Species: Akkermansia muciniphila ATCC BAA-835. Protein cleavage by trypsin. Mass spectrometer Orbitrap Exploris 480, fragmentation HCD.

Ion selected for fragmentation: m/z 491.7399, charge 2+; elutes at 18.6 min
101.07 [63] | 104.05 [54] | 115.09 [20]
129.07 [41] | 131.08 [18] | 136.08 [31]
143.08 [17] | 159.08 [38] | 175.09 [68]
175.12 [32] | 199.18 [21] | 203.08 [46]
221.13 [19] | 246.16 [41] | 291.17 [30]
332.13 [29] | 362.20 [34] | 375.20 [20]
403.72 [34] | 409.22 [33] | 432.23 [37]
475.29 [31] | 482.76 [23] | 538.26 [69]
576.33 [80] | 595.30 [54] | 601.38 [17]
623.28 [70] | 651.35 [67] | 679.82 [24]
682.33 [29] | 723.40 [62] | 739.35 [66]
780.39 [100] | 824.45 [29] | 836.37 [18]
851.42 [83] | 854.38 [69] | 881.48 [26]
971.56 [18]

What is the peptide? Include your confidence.
1. MAELYEAR: very high

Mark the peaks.
780.39 [y6], 851.42 [y7], 538.26 [y4], 175.09 [a2], 651.35 [y5], 104.05 [imm. M], 203.08 [b2], 246.16 [y2], 175.12 [y1], 136.08 [imm. Y], 332.13 [b3], 375.20 [y3]
Apparently also in the isolation window: TGTFTLASGK (2+), giving 159.08 [b2], 291.17 [y3], 362.20 [y4], 475.29 [y5], 576.33 [y6], 723.40 [y7], 824.45 [y8], 881.48 [y9]